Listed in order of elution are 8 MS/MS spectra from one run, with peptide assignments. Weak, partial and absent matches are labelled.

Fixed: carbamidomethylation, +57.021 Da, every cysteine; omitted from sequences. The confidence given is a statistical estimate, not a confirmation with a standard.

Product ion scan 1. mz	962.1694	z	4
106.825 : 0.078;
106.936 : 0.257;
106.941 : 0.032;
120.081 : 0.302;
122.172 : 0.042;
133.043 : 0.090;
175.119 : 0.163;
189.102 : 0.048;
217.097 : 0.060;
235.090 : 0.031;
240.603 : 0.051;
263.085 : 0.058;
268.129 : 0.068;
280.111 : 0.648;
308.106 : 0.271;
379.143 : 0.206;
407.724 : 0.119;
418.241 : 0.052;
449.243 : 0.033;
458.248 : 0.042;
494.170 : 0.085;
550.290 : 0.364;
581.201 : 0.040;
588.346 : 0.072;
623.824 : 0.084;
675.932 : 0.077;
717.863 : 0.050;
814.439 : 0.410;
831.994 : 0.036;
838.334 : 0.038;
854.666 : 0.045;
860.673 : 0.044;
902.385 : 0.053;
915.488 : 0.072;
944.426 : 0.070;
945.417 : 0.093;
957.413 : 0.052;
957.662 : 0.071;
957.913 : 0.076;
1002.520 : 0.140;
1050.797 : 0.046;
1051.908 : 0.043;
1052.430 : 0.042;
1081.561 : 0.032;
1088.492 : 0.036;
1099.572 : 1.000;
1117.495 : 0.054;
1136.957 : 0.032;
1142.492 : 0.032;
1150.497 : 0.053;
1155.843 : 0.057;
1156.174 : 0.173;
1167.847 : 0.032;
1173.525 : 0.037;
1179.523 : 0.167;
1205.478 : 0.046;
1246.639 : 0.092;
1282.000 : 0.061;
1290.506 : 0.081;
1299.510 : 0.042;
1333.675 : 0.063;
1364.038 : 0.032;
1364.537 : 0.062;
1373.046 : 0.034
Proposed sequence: CFADSLEQTNHEKDSESSNDDTSFPSTPEGIKDR at M+2 (0.99)
Modified residues: only the fixed ones; Theoretical neutral mass: 3842.6449 Da; Protein match: Reticulon-4 (RTN4, Q9NQC3); Residues whose order the peaks leave open: C1-F2, E7-T9, N10-K13, D14-D21, P28-E29, G30-I31, K32-D33
Ions assigned: immonium F (120.08), a1 (133.04), y1 (175.12), a2 (280.11), b2 (308.11), b3 (379.14), y7++ (407.72), y3 (418.24), y8-H2O++ (449.24), y8++ (458.25), b4 (494.17), y10++ (550.29), b5 (581.20), y5 (588.35), y11++ (623.82), y13++ (717.86), y7 (814.44), y8 (915.49), parent-NH3++++ (957.41), parent-NH3++++ 13C (957.66), parent-NH3++++ 13C2 (957.91), y9 (1002.52), y28+++ (1050.80), b9 (1052.43), y10-H2O (1081.56), y29+++ (1088.49), y10 (1099.57), y30+++ (1117.50), y21++ (1142.49), y31+++ (1155.84), y31+++ 13C (1156.17), y32+++ (1179.52), b21++ (1205.48), y11 (1246.64), b23-H2O++ (1290.51), b23++ (1299.51), y12 (1333.68), b24-H2O++ (1364.04), b24-NH3++ (1364.54), b24++ (1373.05)

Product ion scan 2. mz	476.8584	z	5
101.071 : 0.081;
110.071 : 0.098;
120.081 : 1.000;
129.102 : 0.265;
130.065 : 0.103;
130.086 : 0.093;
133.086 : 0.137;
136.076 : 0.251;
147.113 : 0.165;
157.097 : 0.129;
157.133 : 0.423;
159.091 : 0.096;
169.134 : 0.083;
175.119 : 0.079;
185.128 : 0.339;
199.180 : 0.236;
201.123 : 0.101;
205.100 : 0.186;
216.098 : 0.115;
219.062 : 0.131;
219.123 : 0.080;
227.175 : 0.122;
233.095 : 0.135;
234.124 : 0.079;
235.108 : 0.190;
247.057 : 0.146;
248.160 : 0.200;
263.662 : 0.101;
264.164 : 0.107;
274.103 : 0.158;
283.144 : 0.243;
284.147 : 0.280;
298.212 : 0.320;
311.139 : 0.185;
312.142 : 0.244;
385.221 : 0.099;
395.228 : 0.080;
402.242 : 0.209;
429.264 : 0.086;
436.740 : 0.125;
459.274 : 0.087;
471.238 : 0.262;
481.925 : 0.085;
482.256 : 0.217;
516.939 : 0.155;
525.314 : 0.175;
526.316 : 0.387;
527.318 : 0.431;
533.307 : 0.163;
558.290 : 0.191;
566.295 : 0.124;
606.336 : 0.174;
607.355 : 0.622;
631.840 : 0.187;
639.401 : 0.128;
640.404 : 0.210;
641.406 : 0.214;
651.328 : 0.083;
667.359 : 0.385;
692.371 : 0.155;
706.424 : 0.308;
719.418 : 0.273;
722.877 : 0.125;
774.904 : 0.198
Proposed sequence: ALLLTGDFSQAGNKGHHVWVTK at M+1 (0.90)
Modified residues: none; Theoretical neutral mass: 2378.2495 Da; Protein match: Large ribosomal subunit protein mL46 (MRPL46, Q9H2W6); Residues whose order the peaks leave open: A1-L2, L4-F8, S9-Q10, G12-K14, G15-H16, H17-V18, W19-V20
Ions assigned: immonium Q (101.07), immonium H (110.07), immonium F (120.08), y1-H2O (129.10), y1-NH3 (130.09), y1 (147.11), a2 (157.13), immonium W (159.09), b2 (185.13), y2 (248.16), TGD internal (274.10), b3 (298.21), y6++ (385.22), y8++ (482.26), y14+++ (516.94), y4 (533.31), y11++ (631.84), y12++ (667.36), y13-NH3++ (722.88), y14++ (774.90)

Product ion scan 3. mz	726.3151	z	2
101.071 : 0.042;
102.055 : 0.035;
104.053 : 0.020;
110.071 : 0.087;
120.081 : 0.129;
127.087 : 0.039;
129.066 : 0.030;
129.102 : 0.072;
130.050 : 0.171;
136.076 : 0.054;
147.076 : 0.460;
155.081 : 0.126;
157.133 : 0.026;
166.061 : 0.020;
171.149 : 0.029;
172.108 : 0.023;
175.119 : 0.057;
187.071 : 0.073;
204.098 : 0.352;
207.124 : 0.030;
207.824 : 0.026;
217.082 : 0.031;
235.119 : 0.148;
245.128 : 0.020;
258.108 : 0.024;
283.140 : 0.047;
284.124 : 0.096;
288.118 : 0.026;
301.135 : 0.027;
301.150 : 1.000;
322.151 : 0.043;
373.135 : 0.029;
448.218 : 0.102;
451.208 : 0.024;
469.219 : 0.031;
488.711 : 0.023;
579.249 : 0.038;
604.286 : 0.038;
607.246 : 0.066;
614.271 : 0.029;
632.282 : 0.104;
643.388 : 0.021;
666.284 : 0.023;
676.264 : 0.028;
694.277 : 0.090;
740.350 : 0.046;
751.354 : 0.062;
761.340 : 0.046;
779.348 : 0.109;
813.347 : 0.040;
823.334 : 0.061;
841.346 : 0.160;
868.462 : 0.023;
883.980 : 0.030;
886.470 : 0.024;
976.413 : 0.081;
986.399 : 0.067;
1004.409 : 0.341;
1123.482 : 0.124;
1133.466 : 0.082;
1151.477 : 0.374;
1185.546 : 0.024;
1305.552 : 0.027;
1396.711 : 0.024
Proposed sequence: AGEDPHSFYFPGQ (0.99)
Modified residues: none; Theoretical neutral mass: 1450.6153 Da; Protein match: Retinoic acid receptor responder protein 2 (RARRES2, Q99969); Residues whose order the peaks leave open: A1-G2, P5-H6
Ions assigned: a2 (101.07), immonium E (102.06), immonium H (110.07), immonium F (120.08), PG-CO internal (127.09), b2 (129.07), y1-NH3 (130.05), immonium Y (136.08), y1 (147.08), PG internal (155.08), y2-NH3 (187.07), y2 (204.10), PH-CO internal (207.12), PH internal (235.12), FP internal (245.13), b3 (258.11), y3-H2O (283.14), y3-NH3 (284.12), y3 (301.15), PHS internal (322.15), b4 (373.14), y4 (448.22), PHSF internal (469.22), a6 (579.25), b6 (607.25), PHSFY internal (632.28), a7 (666.28), b7-H2O (676.26), b7 (694.28), PHSFYF internal (779.35), a8 (813.35), b8-H2O (823.33), b8 (841.35), a9 (976.41), b9-H2O (986.40), b9 (1004.41), a10 (1123.48), b10-H2O (1133.47), b10 (1151.48), b12 (1305.55)

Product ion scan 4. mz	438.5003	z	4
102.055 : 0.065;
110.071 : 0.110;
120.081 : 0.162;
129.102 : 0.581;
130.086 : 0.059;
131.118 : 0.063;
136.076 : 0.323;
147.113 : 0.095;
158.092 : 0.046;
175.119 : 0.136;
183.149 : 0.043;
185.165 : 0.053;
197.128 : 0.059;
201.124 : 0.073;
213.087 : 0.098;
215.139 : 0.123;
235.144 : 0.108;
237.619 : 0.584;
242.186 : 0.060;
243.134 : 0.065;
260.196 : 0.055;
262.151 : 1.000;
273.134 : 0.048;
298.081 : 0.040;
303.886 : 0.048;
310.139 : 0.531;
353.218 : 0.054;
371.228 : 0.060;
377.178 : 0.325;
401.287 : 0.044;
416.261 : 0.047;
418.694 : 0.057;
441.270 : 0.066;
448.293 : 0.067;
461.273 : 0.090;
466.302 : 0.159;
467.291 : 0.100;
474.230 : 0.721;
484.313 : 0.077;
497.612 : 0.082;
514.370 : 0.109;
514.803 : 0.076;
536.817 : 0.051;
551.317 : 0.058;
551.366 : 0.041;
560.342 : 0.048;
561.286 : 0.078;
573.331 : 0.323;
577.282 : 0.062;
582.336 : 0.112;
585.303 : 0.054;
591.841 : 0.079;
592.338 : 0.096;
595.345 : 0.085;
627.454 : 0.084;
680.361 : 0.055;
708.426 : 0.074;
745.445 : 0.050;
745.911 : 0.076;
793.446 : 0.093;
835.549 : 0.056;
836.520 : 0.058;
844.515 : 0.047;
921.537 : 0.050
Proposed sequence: EIKLELKPPDIPDSR at M+1 (0.99)
Modified residues: none; Theoretical neutral mass: 1748.9672 Da; Protein match: Titin (TTN, Q8WZ42); Residues whose order the peaks leave open: E1-I2, E5-D10
Ions assigned: a1 (102.06), y1-NH3 (158.09), y1 (175.12), PD internal (213.09), a2 (215.14), y4++ (237.62), IK internal (242.19), b2 (243.13), y2 (262.15), PPD internal (310.14), b3-H2O (353.22), b3 (371.23), y3 (377.18), b4-H2O (466.30), b4-NH3 (467.29), y4 (474.23), b4 (484.31), b10-H2O++ (573.33), b10++ (582.34), b5-H2O (595.35), b6-H2O (708.43), y13-NH3++ (745.91), b7-H2O (836.52)

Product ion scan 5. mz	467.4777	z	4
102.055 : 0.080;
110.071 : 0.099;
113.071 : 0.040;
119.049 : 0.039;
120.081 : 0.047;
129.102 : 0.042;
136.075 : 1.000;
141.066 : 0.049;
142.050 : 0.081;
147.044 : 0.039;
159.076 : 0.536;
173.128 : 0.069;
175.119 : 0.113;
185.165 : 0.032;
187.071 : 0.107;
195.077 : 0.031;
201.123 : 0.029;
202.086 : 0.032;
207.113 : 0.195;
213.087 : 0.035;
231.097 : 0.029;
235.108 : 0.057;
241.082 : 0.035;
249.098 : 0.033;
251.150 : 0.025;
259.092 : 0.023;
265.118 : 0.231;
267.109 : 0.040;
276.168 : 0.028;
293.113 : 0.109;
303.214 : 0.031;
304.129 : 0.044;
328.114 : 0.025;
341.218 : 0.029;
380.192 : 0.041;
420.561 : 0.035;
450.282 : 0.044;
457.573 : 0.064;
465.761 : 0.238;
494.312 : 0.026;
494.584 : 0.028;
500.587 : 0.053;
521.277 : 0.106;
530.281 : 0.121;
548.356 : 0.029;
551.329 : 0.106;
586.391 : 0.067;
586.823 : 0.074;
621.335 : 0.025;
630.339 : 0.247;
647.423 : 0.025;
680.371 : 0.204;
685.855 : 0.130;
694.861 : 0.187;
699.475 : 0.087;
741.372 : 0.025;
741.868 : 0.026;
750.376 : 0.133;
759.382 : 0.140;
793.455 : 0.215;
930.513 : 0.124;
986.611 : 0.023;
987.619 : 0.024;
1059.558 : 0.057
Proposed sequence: N(+0.98)AYEESLEHLETFKR (0.98)
Modified residues: deamidation on N1; Theoretical neutral mass: 1865.8796 Da; Residues whose order the peaks leave open: N1-A2
Ions assigned: immonium E (102.06), immonium H (110.07), immonium F (120.08), immonium Y (136.08), a2 (159.08), SL-CO internal (173.13), y1 (175.12), b2 (187.07), SL internal (201.12), AY-CO internal (207.11), ET-H2O internal (213.09), ET internal (231.10), AY internal (235.11), EE-H2O internal (241.08), EH-H2O internal (249.10), HL internal (251.15), EE internal (259.09), YE-CO internal (265.12), EH internal (267.11), y4++ (276.17), YE internal (293.11), y2 (303.21), y12++++ (380.19), y10+++ (420.56), y3 (450.28), y7++ (465.76), y8-H2O++ (521.28), y8++ (530.28), y4 (551.33), y9++ (586.82), y10-H2O++ (621.34), y10++ (630.34), y5 (680.37), y11-H2O++ (685.86), y11++ (694.86), y12-H2O++ (750.38), y12++ (759.38), y6 (793.46), y7 (930.51), y8 (1059.56)

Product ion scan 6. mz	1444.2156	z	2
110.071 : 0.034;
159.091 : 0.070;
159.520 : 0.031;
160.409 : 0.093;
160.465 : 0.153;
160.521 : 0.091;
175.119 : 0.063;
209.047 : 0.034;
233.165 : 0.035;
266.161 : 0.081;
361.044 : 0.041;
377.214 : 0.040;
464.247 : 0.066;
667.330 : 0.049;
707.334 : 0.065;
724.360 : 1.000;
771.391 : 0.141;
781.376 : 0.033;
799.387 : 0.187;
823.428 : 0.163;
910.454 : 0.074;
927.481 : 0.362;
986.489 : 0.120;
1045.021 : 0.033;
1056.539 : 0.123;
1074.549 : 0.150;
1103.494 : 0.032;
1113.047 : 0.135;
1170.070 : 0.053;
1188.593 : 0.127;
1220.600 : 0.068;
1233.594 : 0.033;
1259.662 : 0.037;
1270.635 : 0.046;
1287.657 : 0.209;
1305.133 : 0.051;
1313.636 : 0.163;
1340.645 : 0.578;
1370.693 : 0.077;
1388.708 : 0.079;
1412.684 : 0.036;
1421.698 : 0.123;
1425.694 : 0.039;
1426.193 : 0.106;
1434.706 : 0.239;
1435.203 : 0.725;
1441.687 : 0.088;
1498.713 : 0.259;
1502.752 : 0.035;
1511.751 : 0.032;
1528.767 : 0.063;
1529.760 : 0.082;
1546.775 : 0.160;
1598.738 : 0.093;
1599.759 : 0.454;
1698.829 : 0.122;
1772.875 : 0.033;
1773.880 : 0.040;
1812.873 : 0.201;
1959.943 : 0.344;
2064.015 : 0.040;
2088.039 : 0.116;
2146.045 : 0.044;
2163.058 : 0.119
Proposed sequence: FIWTNHKFNVTGTPEQYVPYSTTR at M+1 (0.99)
Modified residues: none; Theoretical neutral mass: 2885.4137 Da; Protein match: NADH dehydrogenase [ubiquinone] 1 alpha subcomplex subunit 12 (NDUFA12, Q9UI09); Residues whose order the peaks leave open: F1-I2, P14-E15, P19-Y20
Ions assigned: immonium H (110.07), immonium W (159.09), y1 (175.12), a2 (233.17), HK internal (266.16), y3 (377.21), y4 (464.25), y6-NH3 (707.33), y6 (724.36), a6 (771.39), b6-H2O (781.38), b6 (799.39), y7 (823.43), b7-NH3 (910.45), b7 (927.48), y8 (986.49), b8-H2O (1056.54), b8 (1074.55), y19++ (1113.05), y20++ (1170.07), b9 (1188.59), y21++ (1220.60), a10 (1259.66), b10-NH3 (1270.64), b10 (1287.66), y22-NH3++ (1305.13), y22++ (1313.64), y11 (1340.65), b11-H2O (1370.69), b11 (1388.71), parent-H2O++ (1434.71), parent-NH3++ (1435.20), y12 (1441.69), y13 (1498.71), b13-H2O (1528.77), b13-NH3 (1529.76), b13 (1546.78), y14 (1599.76), y15 (1698.83), b15 (1772.88), b15 13C (1773.88), y16 (1812.87), y17 (1959.94), y18 (2088.04), b18-NH3 (2146.05), b18 (2163.06)

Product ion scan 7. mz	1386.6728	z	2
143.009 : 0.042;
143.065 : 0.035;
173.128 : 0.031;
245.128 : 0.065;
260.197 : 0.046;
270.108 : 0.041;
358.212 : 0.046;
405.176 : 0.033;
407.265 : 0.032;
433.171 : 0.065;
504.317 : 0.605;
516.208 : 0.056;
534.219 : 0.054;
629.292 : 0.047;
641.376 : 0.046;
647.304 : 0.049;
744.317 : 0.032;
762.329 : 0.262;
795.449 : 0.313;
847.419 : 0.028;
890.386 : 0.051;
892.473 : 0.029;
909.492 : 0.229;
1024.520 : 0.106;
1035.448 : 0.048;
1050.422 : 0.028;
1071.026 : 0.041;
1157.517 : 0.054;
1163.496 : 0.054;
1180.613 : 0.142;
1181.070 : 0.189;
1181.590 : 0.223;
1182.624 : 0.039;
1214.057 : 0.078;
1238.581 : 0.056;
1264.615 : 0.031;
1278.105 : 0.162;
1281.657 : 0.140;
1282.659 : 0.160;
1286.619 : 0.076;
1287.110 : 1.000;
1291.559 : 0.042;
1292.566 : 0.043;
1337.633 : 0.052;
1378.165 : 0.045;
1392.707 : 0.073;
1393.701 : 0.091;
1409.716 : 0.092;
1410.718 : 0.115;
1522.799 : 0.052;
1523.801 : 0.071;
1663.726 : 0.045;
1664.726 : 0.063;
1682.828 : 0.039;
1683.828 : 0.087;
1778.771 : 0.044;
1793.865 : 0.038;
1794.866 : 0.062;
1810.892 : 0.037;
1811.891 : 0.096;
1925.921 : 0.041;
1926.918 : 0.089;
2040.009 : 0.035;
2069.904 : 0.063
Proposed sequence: VTPN(+0.98)GYTLDQCIQTGVDNPGHPFIK (0.40); else VTPNGYTLDQ(+0.98)CIQTGVDNPGHPFIK (0.05)
Ions assigned under the best match: a2 (173.13), y2 (260.20), PN(+0.98)G internal (270.11), PFI internal (358.21), y3 (407.27), PN(+0.98)GY internal (433.17), y4 (504.32), PN(+0.98)GYT internal (534.22), y5 (641.38), PN(+0.98)GYTL internal (647.30), y7 (795.45), b8 (847.42), y8-NH3 (892.47), y8 (909.49), y9 (1024.52), y11 (1180.61), y23-NH3++ (1278.11), y12 (1281.66), y12 13C (1282.66), y23++ (1286.62), parent-NH3++ (1378.17), y13 (1409.72), y13 13C (1410.72), y14 (1522.80), y14 13C (1523.80), y15 (1682.83), y16-NH3 (1793.87), y16-NH3 13C (1794.87), y16 (1810.89), y17 (1925.92), y17 13C (1926.92)

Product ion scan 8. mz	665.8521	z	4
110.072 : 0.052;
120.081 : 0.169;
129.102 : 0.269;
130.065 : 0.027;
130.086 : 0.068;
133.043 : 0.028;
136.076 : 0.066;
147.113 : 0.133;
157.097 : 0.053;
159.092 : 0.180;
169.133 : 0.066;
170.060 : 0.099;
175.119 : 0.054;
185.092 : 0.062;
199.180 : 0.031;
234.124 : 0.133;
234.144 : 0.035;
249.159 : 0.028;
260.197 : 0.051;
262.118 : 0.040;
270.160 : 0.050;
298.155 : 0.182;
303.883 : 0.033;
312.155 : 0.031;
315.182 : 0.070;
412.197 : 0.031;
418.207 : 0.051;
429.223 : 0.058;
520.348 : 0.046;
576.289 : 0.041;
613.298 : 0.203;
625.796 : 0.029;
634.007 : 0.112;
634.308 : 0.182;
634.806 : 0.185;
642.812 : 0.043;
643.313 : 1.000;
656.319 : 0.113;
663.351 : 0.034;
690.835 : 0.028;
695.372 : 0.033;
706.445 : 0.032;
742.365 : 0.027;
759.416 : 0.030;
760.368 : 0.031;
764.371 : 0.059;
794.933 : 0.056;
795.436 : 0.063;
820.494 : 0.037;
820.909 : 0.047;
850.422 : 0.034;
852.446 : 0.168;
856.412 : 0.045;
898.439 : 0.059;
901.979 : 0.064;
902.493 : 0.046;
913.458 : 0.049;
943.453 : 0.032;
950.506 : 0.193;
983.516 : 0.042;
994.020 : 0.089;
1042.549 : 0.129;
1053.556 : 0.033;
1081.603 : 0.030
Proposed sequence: WKNFPSPVDAAFRQ(+0.98)GHNSVFLIK at M+1 (0.60); else WKNFPSPVDAAFRQGHN(+0.98)SVFLIK at M+1 (0.25)
Protein match: Hemopexin (HPX, P02790)
Ions assigned under the best match: immonium H (110.07), immonium F (120.08), y1-H2O (129.10), y1-NH3 (130.09), y1 (147.11), immonium W (159.09), y2 (260.20), b2-NH3 (298.16), PVD internal (312.16), b2 (315.18), b3-NH3 (412.20), b3 (429.22), y4 (520.35), b4 (576.29), y17+++ (634.01), b5-NH3 (656.32), y19+++ (695.37), y6 (706.45), b6-H2O (742.37), y13++ (759.42), y14++ (794.93), y14++ 13C (795.44), y7 (820.49), y15++ (852.45), y16++ (901.98), y17++ (950.51), y18++ (994.02), y19++ (1042.55)

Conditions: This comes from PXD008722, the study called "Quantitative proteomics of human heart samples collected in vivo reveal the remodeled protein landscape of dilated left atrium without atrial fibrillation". Sample from Homo sapiens. Digestion: trypsin. The instrument was Q Exactive, and the fragmentation method was HCD.